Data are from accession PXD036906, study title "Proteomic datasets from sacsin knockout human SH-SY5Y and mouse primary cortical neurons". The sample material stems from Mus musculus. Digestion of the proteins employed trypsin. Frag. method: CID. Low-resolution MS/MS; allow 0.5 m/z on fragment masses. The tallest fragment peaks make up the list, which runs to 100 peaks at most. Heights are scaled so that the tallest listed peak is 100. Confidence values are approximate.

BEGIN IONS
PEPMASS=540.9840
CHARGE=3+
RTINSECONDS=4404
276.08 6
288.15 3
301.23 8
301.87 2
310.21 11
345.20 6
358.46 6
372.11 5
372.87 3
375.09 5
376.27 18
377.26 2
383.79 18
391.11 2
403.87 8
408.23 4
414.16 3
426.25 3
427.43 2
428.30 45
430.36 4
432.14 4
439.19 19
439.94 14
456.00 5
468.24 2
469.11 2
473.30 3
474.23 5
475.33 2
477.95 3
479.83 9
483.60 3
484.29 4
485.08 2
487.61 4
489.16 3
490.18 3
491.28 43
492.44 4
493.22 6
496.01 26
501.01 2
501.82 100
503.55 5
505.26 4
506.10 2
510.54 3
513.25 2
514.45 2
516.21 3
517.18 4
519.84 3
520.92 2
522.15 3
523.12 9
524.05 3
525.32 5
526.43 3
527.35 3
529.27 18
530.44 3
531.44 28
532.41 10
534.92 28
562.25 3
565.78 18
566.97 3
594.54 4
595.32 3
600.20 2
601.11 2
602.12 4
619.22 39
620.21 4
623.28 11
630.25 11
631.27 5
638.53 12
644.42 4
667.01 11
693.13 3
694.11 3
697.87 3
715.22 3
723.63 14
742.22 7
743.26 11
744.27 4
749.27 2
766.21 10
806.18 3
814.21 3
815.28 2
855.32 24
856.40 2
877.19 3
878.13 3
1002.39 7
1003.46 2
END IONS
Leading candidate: (+229.16)-TSLPNLFQDK(+229.16) - confident, 99%
Calculated mass: 1619.9289 Da
Mass error: +0.8 ppm
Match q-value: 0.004
Protein: Ubiquitin carboxyl-terminal hydrolase 48 (Usp48, Q3V0C5)
Precursor neutral mass: 1619.930 Da
Stretches of unproven order: T1-L3, P4-L6
Assignments:
310.21,y3^2+
376.27,y1
377.26,y1 13C
383.79,y4^2+
428.30,b6^2+
491.28,y2
492.44,y2 13C
501.82,b7^2+
531.44,b3
532.41,b3 13C
534.92,precursor-18^3+
565.78,b8^2+
619.22,y3
620.21,y3 13C
623.28,b9^2+
766.21,y4
855.32,b6
856.40,b6 13C